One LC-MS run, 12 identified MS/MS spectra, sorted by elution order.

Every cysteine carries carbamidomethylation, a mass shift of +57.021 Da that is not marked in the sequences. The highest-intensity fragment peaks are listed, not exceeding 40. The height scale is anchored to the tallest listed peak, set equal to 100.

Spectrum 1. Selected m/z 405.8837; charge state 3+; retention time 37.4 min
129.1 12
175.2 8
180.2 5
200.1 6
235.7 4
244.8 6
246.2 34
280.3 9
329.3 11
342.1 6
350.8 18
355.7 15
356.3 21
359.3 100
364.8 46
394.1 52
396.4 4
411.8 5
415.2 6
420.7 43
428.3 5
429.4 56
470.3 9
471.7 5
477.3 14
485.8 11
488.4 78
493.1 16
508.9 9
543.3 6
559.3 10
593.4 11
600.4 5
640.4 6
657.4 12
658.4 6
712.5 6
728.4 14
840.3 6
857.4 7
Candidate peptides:
- AKLDDNAELAR - very strong
Chemical formula: C50H86N16O19
Backbone bonds with an ion: 8 of 10
Identified fragments: y1 175.2; y3++ 180.2; b2 200.1; y4++ 244.8; y2 246.2; y5++ 280.3; b6++ 329.3; b7-H2O++ 355.7; y3 359.3; b7++ 364.8; b4 428.3; b8++ 429.4; y4-H2O 470.3; b9++ 485.8; y4 488.4; y9++ 508.9; b5 543.3; y5 559.3; b6-NH3 640.4; b6 657.4; b6 isotope 658.4; b7 728.4; b8 857.4

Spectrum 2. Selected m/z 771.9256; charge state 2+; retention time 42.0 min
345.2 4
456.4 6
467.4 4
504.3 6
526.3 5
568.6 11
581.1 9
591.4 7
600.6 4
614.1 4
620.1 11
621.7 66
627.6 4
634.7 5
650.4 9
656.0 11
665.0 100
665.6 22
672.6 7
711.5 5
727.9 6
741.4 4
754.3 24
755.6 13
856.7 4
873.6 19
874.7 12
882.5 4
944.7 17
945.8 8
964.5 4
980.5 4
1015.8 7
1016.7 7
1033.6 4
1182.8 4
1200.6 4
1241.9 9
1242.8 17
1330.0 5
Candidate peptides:
- TISPEAAPDKATTIK - very strong
Chemical formula: C67H115N17O24
Backbone bonds with an ion: 7 of 14
Identified fragments: y12++ 621.7; y13-H2O++ 656.0; y13++ 665.0; y8-NH3 856.7; y8 873.6; y8 isotope 874.7; b9 882.5; y9 944.7; y9 isotope 945.8; y10 1015.8; b12 1182.8; y12 1241.9

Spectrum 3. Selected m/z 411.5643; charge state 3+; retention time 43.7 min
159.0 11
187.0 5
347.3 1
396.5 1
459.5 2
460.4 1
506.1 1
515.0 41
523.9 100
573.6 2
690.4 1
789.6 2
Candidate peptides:
- SVEKVDDLTVK - very strong
Chemical formula: C53H93N13O20
Backbone bonds with an ion: 6 of 10
Identified fragments: b3++ or a2 159.0; b2 187.0; y3 347.3; y8++ 459.5; y9-H2O++ 515.0; y9++ 523.9; y10++ 573.6; y6 690.4; y7 789.6

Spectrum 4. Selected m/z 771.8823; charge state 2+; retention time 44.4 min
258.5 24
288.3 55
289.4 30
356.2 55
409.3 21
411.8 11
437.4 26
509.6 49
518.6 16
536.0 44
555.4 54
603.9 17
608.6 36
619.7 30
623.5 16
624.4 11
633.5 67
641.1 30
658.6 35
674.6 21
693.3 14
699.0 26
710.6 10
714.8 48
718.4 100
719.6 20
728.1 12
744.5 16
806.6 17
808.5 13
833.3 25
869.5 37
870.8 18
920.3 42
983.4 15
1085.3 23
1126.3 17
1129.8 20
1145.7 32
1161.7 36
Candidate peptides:
- ALDVHSSDPAFQQK - strong
Chemical formula: C67H103N19O23
Backbone bonds with an ion: 5 of 13
Identified fragments: b5 536.0; b13++ 699.0; y6 718.4; y6 isotope 719.6; y7 833.3; y8 920.3; y10-H2O 1126.3

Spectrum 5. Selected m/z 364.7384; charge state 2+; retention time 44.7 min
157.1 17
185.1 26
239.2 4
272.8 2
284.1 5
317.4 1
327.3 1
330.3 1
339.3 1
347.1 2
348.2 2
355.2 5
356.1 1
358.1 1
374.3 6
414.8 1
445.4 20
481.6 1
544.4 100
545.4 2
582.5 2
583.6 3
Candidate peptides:
- ALVAGGLK - very strong
Chemical formula: C33H61N9O9
Backbone bonds with an ion: 3 of 7
Identified fragments: a2 157.1; b2 185.1; b3 284.1; b4 355.2; b4 isotope 356.1; y4 374.3; y5 445.4; y6 544.4; y6 isotope 545.4

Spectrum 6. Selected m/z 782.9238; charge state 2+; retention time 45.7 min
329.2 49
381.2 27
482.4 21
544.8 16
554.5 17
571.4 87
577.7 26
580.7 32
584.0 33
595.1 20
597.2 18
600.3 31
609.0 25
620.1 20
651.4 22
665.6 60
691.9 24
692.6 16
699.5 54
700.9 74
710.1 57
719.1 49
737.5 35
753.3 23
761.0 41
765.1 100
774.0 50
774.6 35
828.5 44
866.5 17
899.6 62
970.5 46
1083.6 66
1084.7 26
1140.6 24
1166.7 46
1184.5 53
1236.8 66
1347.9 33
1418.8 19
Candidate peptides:
- RGDLEKEAALTYAK - very strong
Chemical formula: C68H113N19O23
Backbone bonds with an ion: 10 of 13
Identified fragments: b3 329.2; y3 381.2; y4 482.4; b5-NH3 554.5; b5 571.4; b6 699.5; b13++ 710.1; y7 737.5; precursor-H2O++ 774.0; b7 828.5; y8 866.5; b8 899.6; b9 970.5; b10 1083.6; b10 isotope 1084.7; b11-H2O 1166.7; y11 1236.8; b12 1347.9; b13 1418.8

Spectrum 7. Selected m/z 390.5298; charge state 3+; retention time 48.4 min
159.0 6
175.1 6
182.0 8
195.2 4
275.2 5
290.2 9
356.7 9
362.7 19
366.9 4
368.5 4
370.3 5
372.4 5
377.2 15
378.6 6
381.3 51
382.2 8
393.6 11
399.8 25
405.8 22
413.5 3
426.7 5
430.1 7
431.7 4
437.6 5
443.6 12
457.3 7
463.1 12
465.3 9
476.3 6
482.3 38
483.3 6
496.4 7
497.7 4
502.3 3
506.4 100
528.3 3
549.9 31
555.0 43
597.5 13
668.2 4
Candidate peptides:
- ASWHADIVDR - very strong
Chemical formula: C51H76N16O16
Backbone bonds with an ion: 7 of 9
Identified fragments: y1 175.1; y2 290.2; y7++ 413.5; b4 482.3; b4 isotope 483.3; y4 502.3; y8++ 506.4; y9++ 549.9; b6 668.2

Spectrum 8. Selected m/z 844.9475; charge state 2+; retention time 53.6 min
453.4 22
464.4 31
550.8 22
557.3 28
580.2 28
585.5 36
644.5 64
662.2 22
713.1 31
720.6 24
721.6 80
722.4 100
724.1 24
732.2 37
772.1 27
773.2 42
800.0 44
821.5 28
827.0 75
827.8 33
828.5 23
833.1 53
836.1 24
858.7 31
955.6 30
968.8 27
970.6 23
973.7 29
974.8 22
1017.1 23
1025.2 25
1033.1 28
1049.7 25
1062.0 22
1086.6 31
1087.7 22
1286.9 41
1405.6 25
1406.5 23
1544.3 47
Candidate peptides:
- MDGVTVIDHPLVQHK - very strong
Chemical formula: C74H121N21O22S
Backbone bonds with an ion: 6 of 14
Identified fragments: b6-H2O 585.5; y6 721.6; b14++ 772.1; precursor-H2O++ 836.1; y7 858.7; y8 973.7; y8 isotope 974.8; y9 1086.6; y9 isotope 1087.7; y11 1286.9

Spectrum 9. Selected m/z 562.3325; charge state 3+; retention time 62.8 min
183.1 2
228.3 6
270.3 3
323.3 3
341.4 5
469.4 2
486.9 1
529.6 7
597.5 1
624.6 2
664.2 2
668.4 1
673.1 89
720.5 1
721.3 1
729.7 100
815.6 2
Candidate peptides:
- VKLPEGFVFAKPQPK - very strong
Chemical formula: C82H129N19O19
Backbone bonds with an ion: 6 of 14
Identified fragments: b2 228.3; b3-H2O 323.3; b3 341.4; y4 469.4; y14+++ 529.6; y5 597.5; y12++ 673.1; y13++ 729.7; y7 815.6

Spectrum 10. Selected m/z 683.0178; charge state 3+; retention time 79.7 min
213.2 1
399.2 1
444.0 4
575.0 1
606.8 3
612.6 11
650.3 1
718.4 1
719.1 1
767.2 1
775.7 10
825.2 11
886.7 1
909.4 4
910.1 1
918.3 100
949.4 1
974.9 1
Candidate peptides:
- VIWVNTWFDPGKEADAAK - strong
Chemical formula: C96H139N23O27
Backbone bonds with an ion: 4 of 17
Identified fragments: y9++ 444.0; b5 or y16+++ 612.6; y14++ 775.7; y15++ 825.2; y16++ 918.3

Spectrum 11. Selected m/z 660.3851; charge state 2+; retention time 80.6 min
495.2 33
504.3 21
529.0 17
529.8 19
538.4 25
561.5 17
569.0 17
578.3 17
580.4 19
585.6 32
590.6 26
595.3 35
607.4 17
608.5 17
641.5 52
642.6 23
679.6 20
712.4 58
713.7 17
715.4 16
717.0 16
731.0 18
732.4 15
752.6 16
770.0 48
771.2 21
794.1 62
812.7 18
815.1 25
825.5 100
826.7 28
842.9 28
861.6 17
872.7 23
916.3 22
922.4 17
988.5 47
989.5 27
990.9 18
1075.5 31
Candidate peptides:
- LKQEAAAIYSLL - very strong
Chemical formula: C61H102N14O18
Backbone bonds with an ion: 5 of 11
Identified fragments: y4 495.2; y5 608.5; b6 641.5; b6 isotope 642.6; y6 679.6; b7 712.4; y7-H2O 732.4; b8 825.5; b8 isotope 826.7; b9 988.5; b9 isotope 989.5; b10 1075.5

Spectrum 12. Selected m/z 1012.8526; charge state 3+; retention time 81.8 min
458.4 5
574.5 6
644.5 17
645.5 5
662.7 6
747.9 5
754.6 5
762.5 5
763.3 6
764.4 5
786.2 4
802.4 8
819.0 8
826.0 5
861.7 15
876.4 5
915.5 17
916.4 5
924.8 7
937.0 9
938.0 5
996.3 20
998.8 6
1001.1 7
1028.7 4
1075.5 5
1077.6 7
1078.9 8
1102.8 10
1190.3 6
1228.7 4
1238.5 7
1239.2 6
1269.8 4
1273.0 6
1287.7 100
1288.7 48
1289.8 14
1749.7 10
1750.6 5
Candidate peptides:
- LDYAVCLPDKCTAEIPLTDAMIASLKK - strong
Chemical formula: C133H222N32O42S3
Backbone bonds with an ion: 7 of 26
Identified fragments: y4-NH3 458.4; y12++ 644.5; b13++ 754.6; b14++ 819.0; y22+++ 826.0; y8 861.7; y25+++ 937.0; y10 1077.6; y12-H2O 1269.8; y12 1287.7; y12 isotope 1288.7; b15 1749.7; b15 isotope 1750.6

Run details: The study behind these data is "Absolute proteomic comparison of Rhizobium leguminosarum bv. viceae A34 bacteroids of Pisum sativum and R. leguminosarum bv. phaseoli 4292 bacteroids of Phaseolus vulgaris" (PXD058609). Sample details: material: root nodule bacteroids. The proteins had been digested by trypsin. Fragmentation was carried out by CID, with LTQ Orbitrap as the instrument. Fragment tolerance: 0.5 m/z.